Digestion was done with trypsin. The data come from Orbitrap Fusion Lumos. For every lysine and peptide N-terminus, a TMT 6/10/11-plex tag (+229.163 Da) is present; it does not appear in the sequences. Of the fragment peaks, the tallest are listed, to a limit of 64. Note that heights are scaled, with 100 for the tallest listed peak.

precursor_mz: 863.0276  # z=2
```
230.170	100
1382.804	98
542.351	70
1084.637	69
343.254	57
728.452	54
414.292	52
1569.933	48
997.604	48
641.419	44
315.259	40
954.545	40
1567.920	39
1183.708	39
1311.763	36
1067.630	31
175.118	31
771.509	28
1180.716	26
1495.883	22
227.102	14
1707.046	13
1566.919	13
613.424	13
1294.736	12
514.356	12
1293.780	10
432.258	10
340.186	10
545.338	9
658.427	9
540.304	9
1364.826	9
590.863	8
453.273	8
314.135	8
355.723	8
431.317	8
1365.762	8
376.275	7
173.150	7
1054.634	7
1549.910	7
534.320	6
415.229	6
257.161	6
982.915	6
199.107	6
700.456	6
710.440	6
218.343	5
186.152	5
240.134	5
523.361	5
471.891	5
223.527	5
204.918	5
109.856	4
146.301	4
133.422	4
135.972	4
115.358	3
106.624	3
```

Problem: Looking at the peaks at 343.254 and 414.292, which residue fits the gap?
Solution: Delta = 71.038; match: alanine (A) (residue mass 71.037).

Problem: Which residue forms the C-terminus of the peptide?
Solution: Arginine (R).

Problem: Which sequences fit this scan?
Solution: LAQVSPELLLASVR
Reliability: confident

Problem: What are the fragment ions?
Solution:
- y1, 175.118
- int PE-CO, 199.107
- int PE, 227.102
- whole tag, 230.170
- y2-NH3, 257.161
- int SPE, 314.135
- a1, 315.259
- int PEL, 340.186
- b1, 343.254
- b2, 414.292
- y4-NH3, 415.229
- y4, 432.258
- int PELL, 453.273
- a3, 514.356
- b3, 542.351
- y5, 545.338
- a4, 613.424
- b4, 641.419
- y6, 658.427
- a5, 700.456
- b5-H2O, 710.440
- b5, 728.452
- y7, 771.509
- b7, 954.545
- y9, 997.604
- b8, 1067.630
- y10, 1084.637
- b9, 1180.716
- y11, 1183.708
- y12-NH3, 1294.736
- y12, 1311.763
- b11, 1364.826
- y13, 1382.804

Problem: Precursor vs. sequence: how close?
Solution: From the calculated m/z, 863.0272, an error of +0.4 ppm follows.

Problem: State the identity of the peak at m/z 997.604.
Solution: Peak at m/z 997.604, assigned y9: the last 9 residues (PELLLASVR), charge 1+.

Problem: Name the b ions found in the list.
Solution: b1, b2, b3, b4, b5, b7, b8, b9 and b11.